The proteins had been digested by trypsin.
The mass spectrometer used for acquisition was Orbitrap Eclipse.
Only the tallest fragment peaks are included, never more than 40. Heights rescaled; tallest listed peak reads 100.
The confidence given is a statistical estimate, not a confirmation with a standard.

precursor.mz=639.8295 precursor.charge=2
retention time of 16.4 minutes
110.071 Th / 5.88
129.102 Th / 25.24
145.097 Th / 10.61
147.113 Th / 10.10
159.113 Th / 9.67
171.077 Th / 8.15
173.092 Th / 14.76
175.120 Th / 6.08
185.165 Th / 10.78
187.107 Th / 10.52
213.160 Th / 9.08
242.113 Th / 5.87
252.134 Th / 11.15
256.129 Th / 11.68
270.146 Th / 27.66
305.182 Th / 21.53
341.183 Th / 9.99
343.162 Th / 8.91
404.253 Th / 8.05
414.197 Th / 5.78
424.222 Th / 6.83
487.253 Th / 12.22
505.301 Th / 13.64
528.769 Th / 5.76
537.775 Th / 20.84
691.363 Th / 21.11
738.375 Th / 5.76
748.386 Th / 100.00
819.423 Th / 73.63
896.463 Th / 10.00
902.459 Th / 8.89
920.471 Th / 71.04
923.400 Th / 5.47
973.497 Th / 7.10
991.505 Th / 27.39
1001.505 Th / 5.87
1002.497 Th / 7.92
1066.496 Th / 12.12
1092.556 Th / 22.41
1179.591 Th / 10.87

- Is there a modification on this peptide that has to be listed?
  Nope.

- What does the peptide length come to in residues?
  The peptide has 14 residues.

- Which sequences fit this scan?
  VSTATAGGETVSAK - 0.99

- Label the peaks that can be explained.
  147.113 is y1 | 305.182 is y3 | 404.253 is y4 | 505.301 is y5 | 691.363 is y7 | 748.386 is y8 | 819.423 is y9 | 920.471 is y10 | 991.505 is y11 | 1092.556 is y12 | 1179.591 is y13 | 187.107 is b2 | 129.102 is y1-H2O | 902.459 is y10-H2O | 973.497 is y11-H2O | 487.253 is y11-H2O++ | 537.775 is y12-H2O++ | 270.146 is b3-H2O | 341.183 is b4-H2O | 159.113 is a2 | 145.097 is internal-TA-CO | 173.092 is internal-TA

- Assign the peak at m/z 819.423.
  The ion observed at m/z 819.423 is y9. It represents the last 9 residues (AGGETVSAK), charge 1+.